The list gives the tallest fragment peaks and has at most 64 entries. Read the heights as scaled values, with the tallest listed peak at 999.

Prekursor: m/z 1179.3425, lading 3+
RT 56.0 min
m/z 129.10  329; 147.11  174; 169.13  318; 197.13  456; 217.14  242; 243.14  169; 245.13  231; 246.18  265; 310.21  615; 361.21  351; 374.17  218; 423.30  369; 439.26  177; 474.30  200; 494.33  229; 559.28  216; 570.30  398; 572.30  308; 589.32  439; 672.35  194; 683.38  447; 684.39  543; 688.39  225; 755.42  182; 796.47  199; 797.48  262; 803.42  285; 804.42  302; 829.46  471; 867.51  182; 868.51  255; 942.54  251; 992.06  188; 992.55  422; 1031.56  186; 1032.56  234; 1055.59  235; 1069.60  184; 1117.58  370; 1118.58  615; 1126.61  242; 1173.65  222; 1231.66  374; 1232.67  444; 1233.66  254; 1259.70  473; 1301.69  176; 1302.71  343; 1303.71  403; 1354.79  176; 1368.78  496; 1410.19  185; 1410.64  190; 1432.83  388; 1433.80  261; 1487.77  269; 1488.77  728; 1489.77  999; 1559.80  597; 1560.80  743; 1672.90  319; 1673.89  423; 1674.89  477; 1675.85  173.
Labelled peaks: 147.11 -> y1, 829.46 -> y10, 942.54 -> y11, 1368.78 -> y28^2, 1432.83 -> y29^2, 559.28 -> b6, 672.35 -> b7, 1069.60 -> b21^2, 129.10 -> y1-H2O, 243.14 -> y5-NH3^2, 755.42 -> y9-NH3, 683.38 -> b14-NH3^2, 1232.67 -> b24-NH3^2, 1173.65 -> precursor-NH3^3
Call: ASTVAEIKPTTLVAAQSLVKELETLIGGAAANGAIK
P(correct): 60%
Measured neutral mass: 3535.006 Da

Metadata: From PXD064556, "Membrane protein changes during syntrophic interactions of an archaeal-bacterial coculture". Species listed for the study: Nitratidesulfovibrio vulgaris str. Hildenborough and Methanococcus maripaludis S2. The sample: treatment: monoculture; material: whole cells; medium: CCMA medium, anaerobic, 37 °C; time: stationary phase. Proteins were proteolysed with trypsin. These are HCD spectra acquired on Orbitrap Exploris 480.